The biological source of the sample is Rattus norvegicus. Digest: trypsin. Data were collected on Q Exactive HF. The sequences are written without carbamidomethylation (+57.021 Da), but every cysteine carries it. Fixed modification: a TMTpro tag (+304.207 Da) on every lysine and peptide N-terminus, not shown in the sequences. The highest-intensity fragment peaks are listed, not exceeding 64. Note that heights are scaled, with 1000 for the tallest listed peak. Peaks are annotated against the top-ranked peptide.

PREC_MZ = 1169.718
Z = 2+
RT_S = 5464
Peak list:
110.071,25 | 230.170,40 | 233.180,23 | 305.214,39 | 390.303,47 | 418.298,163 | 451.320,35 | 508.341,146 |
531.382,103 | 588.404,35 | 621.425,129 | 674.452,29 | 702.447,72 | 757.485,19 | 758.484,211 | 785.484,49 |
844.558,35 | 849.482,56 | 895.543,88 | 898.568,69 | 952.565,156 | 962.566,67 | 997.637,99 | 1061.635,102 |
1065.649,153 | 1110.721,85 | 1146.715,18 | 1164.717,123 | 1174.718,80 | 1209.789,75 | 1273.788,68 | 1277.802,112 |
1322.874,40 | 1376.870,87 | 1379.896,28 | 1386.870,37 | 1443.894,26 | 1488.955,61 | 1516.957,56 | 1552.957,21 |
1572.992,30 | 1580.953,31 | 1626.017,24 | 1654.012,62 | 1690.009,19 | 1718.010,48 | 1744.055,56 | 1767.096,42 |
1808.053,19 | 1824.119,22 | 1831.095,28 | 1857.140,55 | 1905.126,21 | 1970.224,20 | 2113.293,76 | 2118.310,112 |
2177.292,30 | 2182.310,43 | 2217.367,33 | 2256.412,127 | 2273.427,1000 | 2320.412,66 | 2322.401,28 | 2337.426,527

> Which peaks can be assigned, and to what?
110.071 imm. H | 305.214 intact tag | 390.303 a1 | 418.298 b1 | 451.320 y1 | 508.341 y2 | 531.382 b2 | 588.404 b3 | 621.425 y3 | 674.452 a4 | 702.447 b4 | 758.484 y4 | 785.484 b5-CH4SO | 849.482 b5 | 895.543 y5 | 898.568 b6-CH4SO | 952.565 y6 | 962.566 b6 | 997.637 b7-CH4SO | 1061.635 b7 | 1065.649 y7 | 1110.721 b8-CH4SO | 1164.717 y8 | 1174.718 b8 | 1209.789 b9-CH4SO | 1273.788 b9 | 1277.802 y9 | 1322.874 b10-CH4SO | 1376.870 y10 | 1379.896 b11-CH4SO | 1386.870 b10 | 1443.894 b11 | 1516.957 b12-CH4SO | 1552.957 a12 | 1572.992 y12-CH4SO | 1580.953 b12 | 1654.012 b13-CH4SO | 1690.009 a13 | 1718.010 b13 | 1744.055 y14-CH4SO | 1767.096 b14-CH4SO | 1808.053 y14 | 1824.119 b15-CH4SO | 1831.095 b14 | 1857.140 y15-CH4SO

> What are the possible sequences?
LLGNM[Oxidation]IVIVLGHHLGK
Conf.: secure
Runners-up: none

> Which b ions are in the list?
b1, b2, b3, b4, b5, b6, b7, b8, b9, b10, b11, b12, b13 and b14.

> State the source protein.
Hemoglobin subunit beta-2 (P11517), residues 106 to 121 (not unique: other genes encoding it, 1).